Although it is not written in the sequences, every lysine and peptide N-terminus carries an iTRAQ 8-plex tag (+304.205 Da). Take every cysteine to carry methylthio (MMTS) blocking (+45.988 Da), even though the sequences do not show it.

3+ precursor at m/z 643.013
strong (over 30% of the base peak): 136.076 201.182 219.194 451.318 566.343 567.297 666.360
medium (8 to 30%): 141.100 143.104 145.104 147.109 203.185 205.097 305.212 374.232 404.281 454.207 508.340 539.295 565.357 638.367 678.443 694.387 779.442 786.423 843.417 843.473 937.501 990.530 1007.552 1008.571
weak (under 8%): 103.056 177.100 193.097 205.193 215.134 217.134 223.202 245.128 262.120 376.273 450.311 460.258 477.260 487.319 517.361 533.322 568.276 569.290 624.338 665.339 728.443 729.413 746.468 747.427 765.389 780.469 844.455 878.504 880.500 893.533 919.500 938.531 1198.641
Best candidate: CLVLTGFGGYDK
Est. probability: 99%
Modified residues: only the fixed ones
Elemental formula: C73[13C]14H139N19[15N]2O23S2
Calculated monoisotopic mass: 1926.0205 Da
Share of listed intensity explained: 49%
Backbone bonds with an ion: 10 of 11
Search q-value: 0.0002
Taxon: Homo sapiens
Residues the ladder does not order: F7-G8
What each peak is: immonium Y (136.076), int GF-28 (177.100), int GF (205.097), int GFG (262.120), intact tag (305.212), y(1) (451.318), b(1) (454.207), a(2) (539.295), y(2) (566.343), b(2) (567.297), a(3) (638.367), b(3) (666.360), y(3) (729.413), b(4) (779.442), y(4) (786.423), b(5) (880.500), b(6)-18 (919.500), b(6) (937.501), y(6) (990.530), b(9) (1198.641)

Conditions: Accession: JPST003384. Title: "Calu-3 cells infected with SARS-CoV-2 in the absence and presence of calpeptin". The specimen is from Homo sapiens. Sample conditions: strain: Calu-3; material: cells. The protease used was trypsin. The mass spectrometer used for acquisition was TripleTOF 5600.